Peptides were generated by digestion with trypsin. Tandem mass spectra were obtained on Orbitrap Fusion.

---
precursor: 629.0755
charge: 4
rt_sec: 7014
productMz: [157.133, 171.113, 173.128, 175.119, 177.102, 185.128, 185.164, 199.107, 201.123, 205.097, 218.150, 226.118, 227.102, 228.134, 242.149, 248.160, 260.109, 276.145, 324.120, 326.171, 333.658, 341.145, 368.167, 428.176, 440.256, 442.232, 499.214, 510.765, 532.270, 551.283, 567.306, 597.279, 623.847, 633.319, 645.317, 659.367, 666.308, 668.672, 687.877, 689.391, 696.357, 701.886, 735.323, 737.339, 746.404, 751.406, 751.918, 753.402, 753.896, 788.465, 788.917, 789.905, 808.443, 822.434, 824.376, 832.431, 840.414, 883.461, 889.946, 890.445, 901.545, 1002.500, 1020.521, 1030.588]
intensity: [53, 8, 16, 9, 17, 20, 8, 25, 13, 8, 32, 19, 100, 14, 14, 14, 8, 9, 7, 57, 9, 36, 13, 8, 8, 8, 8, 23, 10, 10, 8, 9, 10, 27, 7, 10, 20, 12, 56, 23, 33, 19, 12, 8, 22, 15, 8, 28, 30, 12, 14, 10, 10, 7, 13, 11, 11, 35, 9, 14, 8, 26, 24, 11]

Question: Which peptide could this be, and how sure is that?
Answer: ALPEVPQDSAMGALIHHITGGAEAK
Est. probability: 99%

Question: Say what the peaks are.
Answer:
a(2): 157.133
b(2): 185.128
y(2)-NH3: 201.123
y(2): 218.150
internal GAL: 242.149
internal PEV: 326.171
internal PQD: 341.145
internal PQDS: 428.176
y(9) 2+: 442.232
internal PQDSA: 499.214
y(10) 2+: 510.765
y(6): 532.270
internal PEVPQ: 551.283
y(11) 2+: 567.306
y(12) 2+: 623.847
y(7): 633.319
y(13) 2+: 659.367
internal PEVPQD: 666.308
y(20) 3+: 668.672
y(14) 2+: 687.877
y(8): 746.404
y(15) 2+: 753.402
y(16) 2+: 788.917
y(17) 2+: 832.431
y(9): 883.461
y(18) 2+: 889.946
y(18) 2+ isotope: 890.445
y(20) 2+: 1002.500
y(10): 1020.521

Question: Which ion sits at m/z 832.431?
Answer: It is y(17) 2+ at m/z 832.431: the last 17 residues (SAMGALIHHITGGAEAK), charge 2+.